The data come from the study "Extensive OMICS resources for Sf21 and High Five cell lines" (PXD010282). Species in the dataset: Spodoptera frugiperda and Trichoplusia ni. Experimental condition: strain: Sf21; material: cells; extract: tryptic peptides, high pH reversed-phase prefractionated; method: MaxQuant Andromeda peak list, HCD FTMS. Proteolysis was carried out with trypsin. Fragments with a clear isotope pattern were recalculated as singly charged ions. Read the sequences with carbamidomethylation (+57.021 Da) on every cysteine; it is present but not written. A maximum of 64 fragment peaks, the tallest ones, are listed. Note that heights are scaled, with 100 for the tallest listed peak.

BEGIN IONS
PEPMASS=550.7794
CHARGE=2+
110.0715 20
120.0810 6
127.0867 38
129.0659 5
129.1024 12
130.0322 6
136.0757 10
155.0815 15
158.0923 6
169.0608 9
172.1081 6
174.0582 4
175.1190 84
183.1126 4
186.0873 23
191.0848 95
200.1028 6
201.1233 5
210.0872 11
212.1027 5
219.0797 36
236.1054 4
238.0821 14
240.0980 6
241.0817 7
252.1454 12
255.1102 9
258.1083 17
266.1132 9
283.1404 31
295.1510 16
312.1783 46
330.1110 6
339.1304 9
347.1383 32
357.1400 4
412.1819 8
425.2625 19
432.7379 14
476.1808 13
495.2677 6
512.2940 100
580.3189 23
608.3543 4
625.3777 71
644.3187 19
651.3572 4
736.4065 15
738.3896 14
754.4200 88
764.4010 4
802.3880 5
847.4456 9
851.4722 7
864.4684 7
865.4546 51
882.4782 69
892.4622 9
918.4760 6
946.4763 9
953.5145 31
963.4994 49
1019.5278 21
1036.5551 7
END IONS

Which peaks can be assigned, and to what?
imm H 110.0715
b2-64 155.0815
y1-17 158.0923
AQ-28 internal 172.1081
y1 175.1190
IS-18 internal 183.1126
a2 191.0848
AQ internal 200.1028
IS internal 201.1233
b2 219.0797
QE-18 internal 240.0980
QE internal 258.1083
b3-64 283.1404
y2-17 295.1510
y2 312.1783
b3-17 330.1110
b3 347.1383
b4-64 412.1819
y3 425.2625
y7-18^2 432.7379
b4 476.1808
y4-17 495.2677
y4 512.2940
y5-17 608.3543
y5 625.3777
y6-18 736.4065
y6 754.4200
y7-18 864.4684
y7-17 865.4546
y7 882.4782
y8 953.5145

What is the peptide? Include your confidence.
M(+15.99)AQEISIHR
P(correct): 0.99

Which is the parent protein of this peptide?
polo kinase (SFRICE_015382, A0A2H1VSK7, Spodoptera frugiperda), residues 70 to 78; the same sequence is also encoded elsewhere (other genes: 2).